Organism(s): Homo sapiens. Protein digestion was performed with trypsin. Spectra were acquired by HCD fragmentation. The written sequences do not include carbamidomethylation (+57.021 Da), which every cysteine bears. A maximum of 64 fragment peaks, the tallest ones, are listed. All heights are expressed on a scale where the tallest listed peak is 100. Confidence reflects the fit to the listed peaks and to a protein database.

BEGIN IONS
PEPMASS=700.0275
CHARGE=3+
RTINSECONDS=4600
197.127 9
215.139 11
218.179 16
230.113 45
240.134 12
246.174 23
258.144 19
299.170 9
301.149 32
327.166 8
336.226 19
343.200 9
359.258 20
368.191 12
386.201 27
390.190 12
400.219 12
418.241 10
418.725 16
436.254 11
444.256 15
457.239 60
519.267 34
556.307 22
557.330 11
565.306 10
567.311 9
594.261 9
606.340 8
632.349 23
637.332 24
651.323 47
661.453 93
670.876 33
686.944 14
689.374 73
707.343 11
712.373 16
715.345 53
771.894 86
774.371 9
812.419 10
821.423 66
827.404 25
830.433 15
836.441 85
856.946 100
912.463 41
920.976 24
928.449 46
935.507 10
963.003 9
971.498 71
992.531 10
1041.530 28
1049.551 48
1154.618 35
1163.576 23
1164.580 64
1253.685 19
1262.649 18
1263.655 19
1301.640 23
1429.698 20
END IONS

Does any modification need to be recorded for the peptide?
Yes. To be listed: carbamylation on the N-terminus.

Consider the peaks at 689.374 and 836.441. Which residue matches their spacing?
Observed 147.067, residue mass 147.068, matched to phenylalanine (F).

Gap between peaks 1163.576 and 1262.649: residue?
The separation is 99.073, consistent with valine (V) at residue mass 99.068.

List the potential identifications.
- (+43.01)-ITQAVLGAHDGGVFGLCALR	0.90

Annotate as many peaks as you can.
519.267 -> y4, 632.349 -> y5, 689.374 -> y6, 836.441 -> y7, 418.725 -> y7(2+), 935.507 -> y8, 992.531 -> y9, 1164.580 -> y11, 1301.640 -> y12, 651.323 -> y12(2+), 1429.698 -> y14, 715.345 -> y14(2+), 771.894 -> y15(2+), 821.423 -> y16(2+), 856.946 -> y17(2+), 920.976 -> y18(2+), 971.498 -> y19(2+), 258.144 -> b2, 386.201 -> b3, 457.239 -> b4, 556.307 -> b5, 1163.576 -> b12, 1262.649 -> b13, 812.419 -> y16-18(2+), 912.463 -> y18-17(2+), 240.134 -> b2-18, 368.191 -> b3-18, 230.113 -> internal TQ, 299.170 -> internal QAV, 301.149 -> internal TQA, 400.219 -> internal TQAV, 1263.655 -> b13+i

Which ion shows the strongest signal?
m/z 856.946 corresponds to y17(2+), i.e. the last 17 residues (AVLGAHDGGVFGLCALR), charge 2+.

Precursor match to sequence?
The calculated m/z equals 700.0336; accordingly, the error equals -8.7 ppm.